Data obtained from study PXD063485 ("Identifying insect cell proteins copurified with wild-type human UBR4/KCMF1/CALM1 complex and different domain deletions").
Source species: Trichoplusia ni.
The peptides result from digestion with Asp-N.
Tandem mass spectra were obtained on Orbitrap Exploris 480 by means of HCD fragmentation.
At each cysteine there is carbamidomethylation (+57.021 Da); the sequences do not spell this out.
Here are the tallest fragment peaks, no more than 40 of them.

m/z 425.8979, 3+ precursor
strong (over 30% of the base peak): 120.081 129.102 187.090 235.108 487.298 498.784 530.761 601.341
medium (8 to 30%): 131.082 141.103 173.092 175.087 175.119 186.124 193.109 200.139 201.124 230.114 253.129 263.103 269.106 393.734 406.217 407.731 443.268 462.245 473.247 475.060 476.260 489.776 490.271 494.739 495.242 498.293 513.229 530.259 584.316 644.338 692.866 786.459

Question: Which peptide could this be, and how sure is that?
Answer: DFQVGKNPSRK, 99%

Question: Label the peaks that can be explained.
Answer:
120.081  immonium F
129.102  y1-18
186.124  int GK
235.108  a2
263.103  b2
393.734  y7(2+)
443.268  y8(2+)
487.298  y4
498.293  y9-18(2+)
498.784  y9-17(2+)
584.316  y5-17
601.341  y5
786.459  y7

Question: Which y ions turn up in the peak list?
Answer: y4, y5, y7 and y8.

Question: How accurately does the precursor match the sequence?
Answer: The computed m/z is 425.8983; the error is therefore -1.0 ppm.

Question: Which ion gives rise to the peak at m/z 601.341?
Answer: You are looking at y5 at m/z 601.341, which corresponds to the last 5 residues (NPSRK), charge 1+.

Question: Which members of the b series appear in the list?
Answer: b2.